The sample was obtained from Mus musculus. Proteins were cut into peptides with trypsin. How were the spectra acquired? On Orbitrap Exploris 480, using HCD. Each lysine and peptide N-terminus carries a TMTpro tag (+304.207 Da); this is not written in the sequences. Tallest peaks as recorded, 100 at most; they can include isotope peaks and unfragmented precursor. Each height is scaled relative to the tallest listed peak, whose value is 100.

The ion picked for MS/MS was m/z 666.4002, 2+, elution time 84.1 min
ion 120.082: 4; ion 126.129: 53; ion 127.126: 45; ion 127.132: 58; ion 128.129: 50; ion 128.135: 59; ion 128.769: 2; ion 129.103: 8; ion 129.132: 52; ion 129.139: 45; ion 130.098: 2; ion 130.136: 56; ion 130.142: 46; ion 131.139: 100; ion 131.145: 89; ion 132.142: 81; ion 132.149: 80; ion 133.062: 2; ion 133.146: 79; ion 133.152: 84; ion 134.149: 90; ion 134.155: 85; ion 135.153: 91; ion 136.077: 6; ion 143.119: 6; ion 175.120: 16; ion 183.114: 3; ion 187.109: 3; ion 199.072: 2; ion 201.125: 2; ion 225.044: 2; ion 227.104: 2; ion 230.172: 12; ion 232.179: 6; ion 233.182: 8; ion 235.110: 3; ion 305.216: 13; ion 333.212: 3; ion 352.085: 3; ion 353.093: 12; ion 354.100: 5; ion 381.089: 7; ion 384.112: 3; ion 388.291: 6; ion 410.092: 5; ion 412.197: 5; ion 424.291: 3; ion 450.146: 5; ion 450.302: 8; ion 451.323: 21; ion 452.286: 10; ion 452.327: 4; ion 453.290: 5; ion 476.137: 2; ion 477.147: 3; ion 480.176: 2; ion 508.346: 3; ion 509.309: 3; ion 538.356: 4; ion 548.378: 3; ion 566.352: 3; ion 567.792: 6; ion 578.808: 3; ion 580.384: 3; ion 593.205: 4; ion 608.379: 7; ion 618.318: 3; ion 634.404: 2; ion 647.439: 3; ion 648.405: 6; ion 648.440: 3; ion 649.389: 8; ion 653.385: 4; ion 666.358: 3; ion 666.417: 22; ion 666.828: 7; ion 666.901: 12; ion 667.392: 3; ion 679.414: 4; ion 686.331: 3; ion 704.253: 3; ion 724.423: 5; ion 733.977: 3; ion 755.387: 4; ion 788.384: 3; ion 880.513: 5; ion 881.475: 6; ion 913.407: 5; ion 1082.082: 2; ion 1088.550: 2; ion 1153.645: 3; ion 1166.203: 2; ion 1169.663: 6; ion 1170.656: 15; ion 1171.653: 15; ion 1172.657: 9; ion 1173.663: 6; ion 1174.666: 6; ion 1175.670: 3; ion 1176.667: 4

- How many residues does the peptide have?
  Its length is 7 residues.

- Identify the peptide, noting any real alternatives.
  FGVASDK (prob. 99%)

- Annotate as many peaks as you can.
  120.082 (imm. F) | 126.129 (reporter ion) | 127.126 (reporter ion) | 127.132 (reporter ion) | 128.129 (reporter ion) | 128.135 (reporter ion) | 129.132 (reporter ion) | 129.139 (reporter ion) | 130.136 (reporter ion) | 130.142 (reporter ion) | 131.139 (reporter ion) | 131.145 (reporter ion) | 132.142 (reporter ion) | 132.149 (reporter ion) | 133.146 (reporter ion) | 133.152 (reporter ion) | 134.149 (reporter ion) | 134.155 (reporter ion) | 135.153 (reporter ion) | 305.216 (whole tag) | 424.291 (a1) | 451.323 (y1) | 452.286 (b1) | 452.327 (y1 13C) | 453.290 (b1 13C) | 509.309 (b2) | 566.352 (y2) | 580.384 (a3) | 608.379 (b3) | 653.385 (y3) | 679.414 (b4) | 724.423 (y4) | 880.513 (y6) | 881.475 (b6)

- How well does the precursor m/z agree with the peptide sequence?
  We calculate m/z 666.3944, so the error is +8.7 ppm.

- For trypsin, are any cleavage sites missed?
  Zero.

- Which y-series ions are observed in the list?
  y1, y2, y3, y4 and y6.

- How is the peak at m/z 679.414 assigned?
  m/z 679.414, ion b4, the first 4 residues (FGVA), charge 1+.